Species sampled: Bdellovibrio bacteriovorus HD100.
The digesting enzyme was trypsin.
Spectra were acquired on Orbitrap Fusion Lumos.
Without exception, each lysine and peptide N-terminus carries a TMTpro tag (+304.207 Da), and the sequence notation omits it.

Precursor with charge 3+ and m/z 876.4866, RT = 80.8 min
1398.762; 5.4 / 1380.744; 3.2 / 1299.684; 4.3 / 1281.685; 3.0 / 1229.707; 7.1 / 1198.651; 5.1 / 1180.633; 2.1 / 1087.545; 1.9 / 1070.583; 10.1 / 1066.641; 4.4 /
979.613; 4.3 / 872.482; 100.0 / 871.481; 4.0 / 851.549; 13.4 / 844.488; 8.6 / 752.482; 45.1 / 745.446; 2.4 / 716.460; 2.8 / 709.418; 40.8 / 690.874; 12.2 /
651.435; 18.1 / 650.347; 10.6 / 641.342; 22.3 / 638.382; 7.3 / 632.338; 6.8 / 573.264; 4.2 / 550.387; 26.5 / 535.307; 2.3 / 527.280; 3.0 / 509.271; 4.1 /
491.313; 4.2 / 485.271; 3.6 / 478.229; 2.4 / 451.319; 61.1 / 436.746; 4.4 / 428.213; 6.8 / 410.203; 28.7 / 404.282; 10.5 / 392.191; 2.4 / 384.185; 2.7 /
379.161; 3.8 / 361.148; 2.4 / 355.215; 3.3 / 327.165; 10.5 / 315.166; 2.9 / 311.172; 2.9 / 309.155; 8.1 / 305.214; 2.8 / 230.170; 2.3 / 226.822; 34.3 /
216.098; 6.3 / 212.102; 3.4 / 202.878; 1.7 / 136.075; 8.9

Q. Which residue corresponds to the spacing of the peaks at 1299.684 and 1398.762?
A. Taking the difference yields 99.078, in agreement with valine (V), residue mass 99.068.

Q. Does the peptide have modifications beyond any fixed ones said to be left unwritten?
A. No, nothing to report.

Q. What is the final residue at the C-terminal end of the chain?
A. Lysine, symbol K.

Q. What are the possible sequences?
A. VSFAYPTQTVYSQVTTVK
Confidence: secure
Lower-ranked matches: -

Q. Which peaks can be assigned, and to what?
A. imm Y = 136.08, internal SQ = 216.10, whole tag = 305.21, internal PTQ-H2O = 309.16, internal SQV = 315.17, internal PTQ = 327.17, internal YSQ-H2O = 361.15, internal YSQ = 379.16, b(1) = 404.28, internal PTQT = 428.21, y(1) = 451.32, internal VYSQ = 478.23, b(2) = 491.31, internal PTQTV = 527.28, y(2) = 550.39, b(3) = 638.38, y(3) = 651.44, b(4) = 709.42, y(4) = 752.48, a(5) = 844.49, y(5) = 851.55, b(5) = 872.48, y(6) = 979.61, y(7) = 1066.64, b(7) = 1070.58, b(8)-H2O = 1180.63, b(8) = 1198.65, y(8) = 1229.71, b(9)-H2O = 1281.69, b(9) = 1299.68, b(10)-H2O = 1380.74, b(10) = 1398.76

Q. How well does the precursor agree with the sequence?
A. The calculated value is m/z 876.4907, and the resulting error is -4.7 ppm.

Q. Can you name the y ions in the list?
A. y1, y2, y3, y4, y5, y6, y7 and y8.

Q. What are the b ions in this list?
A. b1, b2, b3, b4, b5, b7, b8, b9 and b10.

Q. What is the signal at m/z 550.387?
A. That's y(2) at m/z 550.387, in other words the last 2 residues (VK), charge 1+.